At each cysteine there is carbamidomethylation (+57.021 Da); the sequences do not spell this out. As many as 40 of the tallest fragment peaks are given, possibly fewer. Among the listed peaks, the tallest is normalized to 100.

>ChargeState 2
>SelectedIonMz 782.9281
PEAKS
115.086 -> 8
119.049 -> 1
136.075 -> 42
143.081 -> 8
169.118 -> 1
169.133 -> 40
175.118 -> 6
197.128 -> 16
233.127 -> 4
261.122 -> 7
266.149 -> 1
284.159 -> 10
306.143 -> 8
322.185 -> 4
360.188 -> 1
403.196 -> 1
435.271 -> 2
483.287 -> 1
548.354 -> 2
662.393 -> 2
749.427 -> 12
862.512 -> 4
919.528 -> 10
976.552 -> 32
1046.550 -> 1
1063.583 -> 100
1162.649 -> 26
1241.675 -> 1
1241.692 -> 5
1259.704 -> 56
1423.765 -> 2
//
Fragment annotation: 115.09 = a1; 136.08 = immonium Y; 143.08 = b1; 169.13 = int. PV-CO; 175.12 = y1; 197.13 = int. PV; 233.13 = int. YP-CO; 261.12 = int. YP; 266.15 = int. PVS-H2O; 284.16 = int. PVS; 306.14 = b2; 322.19 = y2; 360.19 = int. YPV; 403.20 = b3; 435.27 = y3; 548.35 = y4; 662.39 = y5; 749.43 = y6; 862.51 = y7; 919.53 = y8; 976.55 = y9; 1046.55 = y10-NH3; 1063.58 = y10; 1162.65 = y11; 1241.69 = y12-H2O; 1259.70 = y12
Possible identities:
* (carb)-VYPVSGGLSNLLFR 0.85
Precursor mass error: +0.5 ppm; Explained intensity: 98%; Protein: Choline/ethanolamine kinase (CHKB, Q9Y259); Observed mass: 1563.842 Da; Order taken from the database: none

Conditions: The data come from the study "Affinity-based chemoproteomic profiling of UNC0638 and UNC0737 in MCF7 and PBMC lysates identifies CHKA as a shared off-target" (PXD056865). The sample derives from Homo sapiens. Sample details: strain: peripheral blood mononuclear cells; material: whole cell lysate; extract: affinity pull-down on immobilised UNC0965 (biotinylated UNC0638). Digestion enzyme: trypsin. For these measurements the instrument was Q Exactive. Charge deconvolution was applied to those fragments whose charge was readable.